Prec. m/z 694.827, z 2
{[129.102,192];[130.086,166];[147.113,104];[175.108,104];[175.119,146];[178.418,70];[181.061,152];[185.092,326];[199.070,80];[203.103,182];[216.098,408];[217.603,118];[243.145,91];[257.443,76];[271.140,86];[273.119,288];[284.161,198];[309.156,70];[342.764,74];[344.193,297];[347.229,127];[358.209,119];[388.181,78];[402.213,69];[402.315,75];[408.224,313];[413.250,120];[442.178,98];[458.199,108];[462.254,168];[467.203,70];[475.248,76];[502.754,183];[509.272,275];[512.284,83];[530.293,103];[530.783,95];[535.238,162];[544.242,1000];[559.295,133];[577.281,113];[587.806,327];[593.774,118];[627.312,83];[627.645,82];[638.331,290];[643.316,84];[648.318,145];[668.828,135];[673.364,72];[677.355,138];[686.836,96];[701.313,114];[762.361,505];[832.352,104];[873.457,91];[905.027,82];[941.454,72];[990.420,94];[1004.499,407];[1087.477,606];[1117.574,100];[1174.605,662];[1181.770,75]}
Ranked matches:
  TTVPGTMTC[Carbamidomethyl]HGAR - 99%
Chemical formula: C55H93N19O19S2 | Calculated mass: 1387.6337 Da | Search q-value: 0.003 | Source protein: Developmentally regulated gtp binding protein 1 (A0A0F7SJL1) | Location: 100-112 | Protein's organism: Phaffia rhodozyma | Measured neutral mass: 1387.639 Da | Stretches of unproven order: T8-A12
Explained peaks:
  175.108 a2
  175.119 y1
  185.092 b2-H2O
  203.103 b2
  284.161 b3-H2O
  458.199 y8-H2O 2+
  467.203 y8 2+
  535.238 y10-H2O 2+
  544.242 y10 2+
  593.774 y11 2+
  701.313 y6
  832.352 y7
  990.420 y9
  1087.477 y10

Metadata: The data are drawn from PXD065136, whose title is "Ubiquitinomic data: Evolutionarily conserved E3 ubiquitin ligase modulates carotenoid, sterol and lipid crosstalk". Sample: Phaffia rhodozyma. Enzyme used for proteolysis: trypsin. Instrument: Q Exactive HF-X (fragmentation by HCD).